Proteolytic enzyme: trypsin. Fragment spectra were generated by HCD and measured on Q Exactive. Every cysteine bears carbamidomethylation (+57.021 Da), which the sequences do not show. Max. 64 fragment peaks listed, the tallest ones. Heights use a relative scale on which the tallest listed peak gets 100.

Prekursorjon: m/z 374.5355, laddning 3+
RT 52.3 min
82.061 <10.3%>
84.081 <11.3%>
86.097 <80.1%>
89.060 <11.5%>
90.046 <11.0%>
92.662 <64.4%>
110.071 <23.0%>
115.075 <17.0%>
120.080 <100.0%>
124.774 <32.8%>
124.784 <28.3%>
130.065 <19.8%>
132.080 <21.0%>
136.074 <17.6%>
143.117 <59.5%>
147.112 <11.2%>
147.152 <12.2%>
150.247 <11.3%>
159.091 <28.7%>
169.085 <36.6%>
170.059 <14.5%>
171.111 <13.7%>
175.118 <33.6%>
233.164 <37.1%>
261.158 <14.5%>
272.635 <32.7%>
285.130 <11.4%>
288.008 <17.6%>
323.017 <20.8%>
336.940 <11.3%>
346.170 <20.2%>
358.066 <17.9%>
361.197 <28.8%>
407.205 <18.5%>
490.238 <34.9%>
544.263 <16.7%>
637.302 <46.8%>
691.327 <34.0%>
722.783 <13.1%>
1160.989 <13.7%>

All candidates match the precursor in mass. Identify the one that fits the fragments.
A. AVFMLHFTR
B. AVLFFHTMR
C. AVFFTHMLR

Answer: B
b and y ions with a match: 2 for A, 7 for B and 2 for C.

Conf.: near certain, 99%
Peaks accounted for: 86.097 [imm. L/I]; 110.071 [imm. H]; 120.080 [imm. F]; 143.117 [a2]; 171.111 [b2]; 175.118 [y1]; 233.164 [int. LF-28]; 261.158 [int. LF]; 272.635 [y4^2]; 346.170 [y5^2]; 407.205 [y3]; 544.263 [y4]; 691.327 [y5]